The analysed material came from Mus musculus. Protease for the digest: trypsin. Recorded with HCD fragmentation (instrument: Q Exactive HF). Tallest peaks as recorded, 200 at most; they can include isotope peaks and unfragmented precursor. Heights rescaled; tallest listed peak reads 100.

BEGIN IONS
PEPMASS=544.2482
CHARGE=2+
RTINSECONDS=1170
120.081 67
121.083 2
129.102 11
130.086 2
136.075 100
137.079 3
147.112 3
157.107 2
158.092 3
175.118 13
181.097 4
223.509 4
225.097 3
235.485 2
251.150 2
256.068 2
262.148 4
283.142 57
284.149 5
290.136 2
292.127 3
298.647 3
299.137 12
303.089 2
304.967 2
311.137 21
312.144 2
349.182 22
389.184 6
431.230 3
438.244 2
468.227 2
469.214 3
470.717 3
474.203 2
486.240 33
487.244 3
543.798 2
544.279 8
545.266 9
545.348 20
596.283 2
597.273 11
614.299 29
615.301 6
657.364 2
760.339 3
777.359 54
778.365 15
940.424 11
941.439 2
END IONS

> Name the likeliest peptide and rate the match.
FYYQHSSR
Confidence in the match: almost certain
Next best: -

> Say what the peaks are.
136.075 is imm Y, 120.081 is imm F, 283.142 is a2+, 777.359 is y6+, 486.240 is y4+, 614.299 is y5+, 349.182 is y3+, 311.137 is b2+, 778.365 is y6+ 13C, 175.118 is y1+, 299.137 is y5-NH3++, 940.424 is y7+, 597.273 is y5-NH3+, 389.184 is y6++, 615.301 is y5+ 13C, 284.149 is a2+ 13C, 262.148 is y2+, 487.244 is y4+ 13C, 470.717 is y7++, 292.127 is internal YQ, 760.339 is y6-NH3+, 225.097 is internal HS, 158.092 is y1-NH3+, 137.079 is imm Y 13C, 469.214 is y4-NH3+, 298.647 is y5-H2O++, 596.283 is y5-H2O+, 121.083 is imm F 13C, 468.227 is y4-H2O+, 312.144 is b2+ 13C, 157.107 is y1-H2O+, 474.203 is b3+

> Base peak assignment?
m/z 136.075 represents imm Y, namely the immonium ion of tyrosine.

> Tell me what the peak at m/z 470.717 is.
m/z 470.717 corresponds to y7++, i.e. the last 7 residues (YYQHSSR), charge 2+.

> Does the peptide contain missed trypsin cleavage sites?
No.

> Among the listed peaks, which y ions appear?
y1, y2, y3, y4, y5, y6 and y7.